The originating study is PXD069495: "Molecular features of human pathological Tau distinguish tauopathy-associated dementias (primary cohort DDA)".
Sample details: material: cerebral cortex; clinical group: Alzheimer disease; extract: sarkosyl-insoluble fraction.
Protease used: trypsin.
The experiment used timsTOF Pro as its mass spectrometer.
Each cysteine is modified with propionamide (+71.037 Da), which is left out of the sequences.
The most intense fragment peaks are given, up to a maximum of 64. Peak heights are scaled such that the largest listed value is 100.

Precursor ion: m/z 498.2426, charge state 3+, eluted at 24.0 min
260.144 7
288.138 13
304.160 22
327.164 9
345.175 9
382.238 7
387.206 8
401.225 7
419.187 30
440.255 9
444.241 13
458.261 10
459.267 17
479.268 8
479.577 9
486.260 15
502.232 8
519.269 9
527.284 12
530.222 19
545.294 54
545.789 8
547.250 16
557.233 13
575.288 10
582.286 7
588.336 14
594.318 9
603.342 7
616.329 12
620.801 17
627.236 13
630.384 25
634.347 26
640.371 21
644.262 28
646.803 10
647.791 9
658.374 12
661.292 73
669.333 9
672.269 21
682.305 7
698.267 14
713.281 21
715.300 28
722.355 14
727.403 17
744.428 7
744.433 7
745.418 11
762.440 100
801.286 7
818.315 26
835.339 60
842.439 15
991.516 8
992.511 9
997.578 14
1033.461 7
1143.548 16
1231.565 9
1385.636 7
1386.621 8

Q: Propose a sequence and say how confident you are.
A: SIKDTICNQDER, probability 99%

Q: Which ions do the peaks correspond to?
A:
661.292: y5
835.339: y6
545.294: b5
419.187: y3
644.262: y5-NH3
818.315: y6-NH3
630.384: a6
304.160: y2
640.371: b6-H2O
530.222: y4-NH3
547.250: y4
444.241: b4
658.374: b6
527.284: b5-H2O
646.803: y10++
458.261: IKDT internal
345.175: KDT internal

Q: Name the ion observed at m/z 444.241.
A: The ion b4 gives the peak at m/z 444.241; it corresponds to the first 4 residues (SIKD), charge 1+.

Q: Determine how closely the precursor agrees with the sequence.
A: Using the theoretical m/z of 498.2402, one obtains an error of +4.8 ppm.

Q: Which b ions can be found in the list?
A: b4, b5 and b6.

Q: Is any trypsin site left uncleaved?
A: Yes; the enzyme missed 1, after K3.